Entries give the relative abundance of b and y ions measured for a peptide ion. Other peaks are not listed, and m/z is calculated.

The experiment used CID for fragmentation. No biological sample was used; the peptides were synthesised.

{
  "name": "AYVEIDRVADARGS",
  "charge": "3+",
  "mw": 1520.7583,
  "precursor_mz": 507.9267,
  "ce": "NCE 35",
  "peak_mz": [235.108, 319.172, 334.176, 338.175, 390.210, 416.225, 424.219, 463.219, 473.753, 530.281, 566.785, 576.303, 594.802, 602.304, 644.336, 675.342, 691.330, 725.868, 847.431, 946.470],
  "ab": [0.21, 0.11, 0.11, 0.02, 0.26, 0.08, 0.10, 0.08, 0.33, 0.21, 0.07, 0.22, 0.57, 0.09, 1.00, 0.03, 0.01, 0.02, 0.05, 0.04],
  "annotation": ["b2", "y3", "b3", "y7++", "y4", "y8++", "b7++", "b4", "b8++", "y10++", "b10++", "b5", "y11++", "b11++", "y12++", "y7", "b6", "y13++", "b7", "y9"]
}

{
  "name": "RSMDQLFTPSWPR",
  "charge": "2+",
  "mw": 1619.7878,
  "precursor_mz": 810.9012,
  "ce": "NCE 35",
  "peak_mz": [272.172, 366.179, 372.195, 375.181, 445.730, 458.251, 490.208, 502.272, 538.763, 566.301, 582.279, 618.266, 642.336, 675.319, 689.335, 723.845, 731.350, 743.383, 878.419, 890.452, 979.467, 1003.536, 1076.519, 1131.595, 1163.551, 1246.621, 1349.631, 1377.662, 1446.683, 1464.694],
  "ab": [0.02, 0.04, 0.04, 0.06, 0.02, 0.06, 0.83, 0.04, 0.04, 0.04, 0.06, 0.07, 0.13, 0.11, 0.11, 0.07, 0.07, 0.06, 0.13, 0.07, 0.11, 0.06, 0.02, 1.00, 0.09, 0.06, 0.15, 0.04, 0.07, 0.07],
  "annotation": ["y2", "b6++", "y6++", "b3", "y7++", "y3", "b4", "y8++", "b9++", "y9++", "b10++", "b5", "y5", "b11++", "y11++", "b12++", "b6", "y6", "b7", "y7", "b8", "y8", "b9", "y9", "b10", "y10", "b11", "y11", "b12", "y12"]
}

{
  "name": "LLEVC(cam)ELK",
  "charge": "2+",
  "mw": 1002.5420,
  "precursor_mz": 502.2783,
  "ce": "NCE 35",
  "peak_mz": [227.175, 260.197, 356.218, 389.239, 445.736, 455.286, 549.270, 615.317, 648.339, 744.360, 777.381, 857.444, 890.465],
  "ab": [0.26, 0.03, 0.08, 0.03, 0.03, 0.04, 0.12, 0.01, 0.22, 0.03, 1.00, 0.04, 0.06],
  "annotation": ["b2", "y2", "b3", "y3", "y7++", "b4", "y4", "b5", "y5", "b6", "y6", "b7", "y7"]
}

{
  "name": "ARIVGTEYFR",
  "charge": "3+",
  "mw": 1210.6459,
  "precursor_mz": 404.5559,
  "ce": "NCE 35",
  "peak_mz": [161.597, 171.118, 175.119, 220.653, 228.146, 243.129, 249.163, 299.687, 307.650, 322.187, 341.230, 358.174, 364.208, 386.685, 436.219, 440.298, 445.740, 485.251, 492.761, 497.319, 519.274, 570.812, 598.367, 614.293, 715.341, 727.410, 772.362],
  "ab": [0.02, 0.02, 0.11, 0.02, 0.02, 0.23, 0.02, 0.10, 0.05, 0.36, 0.20, 0.09, 0.31, 0.18, 0.02, 0.05, 0.06, 1.00, 0.06, 0.24, 0.03, 0.01, 0.15, 0.31, 0.02, 0.10, 0.01],
  "annotation": ["y2++", "b3++", "y1", "b4++", "b2", "y3++", "b5++", "b6++", "y4++", "y2", "b3", "y5++", "b7++", "y6++", "y7++", "b4", "b8++", "y3", "y8++", "b5", "b9++", "y9++", "b6", "y4", "y5", "b7", "y6"]
}

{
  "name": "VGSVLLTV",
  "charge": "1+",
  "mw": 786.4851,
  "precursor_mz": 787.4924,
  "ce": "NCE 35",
  "peak_mz": [332.218, 343.198, 445.302, 456.282, 544.370, 569.366, 670.413, 688.424],
  "ab": [0.01, 0.10, 0.17, 0.43, 0.10, 1.00, 0.96, 0.10],
  "annotation": ["y3", "b4", "y4", "b5", "y5", "b6", "b7", "y7"]
}

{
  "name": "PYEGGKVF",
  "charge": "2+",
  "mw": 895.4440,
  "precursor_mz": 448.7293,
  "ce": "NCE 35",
  "peak_mz": [166.086, 254.150, 261.123, 265.155, 316.656, 366.190, 390.166, 393.250, 400.203, 504.209, 507.293, 632.304, 636.335, 731.372, 799.398],
  "ab": [0.31, 0.08, 0.65, 0.15, 0.05, 0.55, 0.35, 0.07, 0.07, 0.02, 0.42, 0.35, 1.00, 0.23, 0.26],
  "annotation": ["y1", "y5++", "b2", "y2", "b6++", "b7++", "b3", "y3", "y7++", "b5", "y5", "b6", "y6", "b7", "y7"]
}

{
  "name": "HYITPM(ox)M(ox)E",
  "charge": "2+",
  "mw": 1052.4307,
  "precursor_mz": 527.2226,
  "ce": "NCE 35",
  "peak_mz": [295.096, 301.130, 380.178, 414.214, 442.131, 453.696, 515.261, 539.184, 612.314, 640.232, 753.316, 759.349, 906.385],
  "ab": [0.36, 0.04, 0.05, 0.25, 0.03, 0.38, 0.92, 1.00, 0.01, 0.25, 0.02, 0.48, 0.10],
  "annotation": ["y2", "b2", "b6++", "b3", "y3", "b7++", "b4", "y4", "b5", "y5", "y6", "b6", "b7"]
}

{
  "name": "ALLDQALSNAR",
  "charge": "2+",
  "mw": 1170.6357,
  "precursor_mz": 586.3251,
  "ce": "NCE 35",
  "peak_mz": [175.119, 185.128, 246.156, 298.213, 316.180, 360.199, 380.209, 413.239, 437.723, 447.231, 494.265, 541.298, 550.807, 560.315, 612.335, 631.352, 725.419, 759.411, 812.451, 874.438, 926.494, 987.522, 997.531],
  "ab": [0.03, 0.11, 0.15, 0.13, 0.12, 0.32, 0.04, 0.16, 0.02, 1.00, 0.63, 0.25, 0.14, 0.67, 0.37, 0.43, 0.45, 0.24, 0.13, 0.46, 0.09, 0.28, 0.06],
  "annotation": ["y1", "b2", "y2", "b3", "y6++", "y3", "y7++", "b4", "y8++", "y4", "y9++", "b5", "y10++", "y5", "b6", "y6", "b7", "y7", "b8", "y8", "b9", "y9", "b10"]
}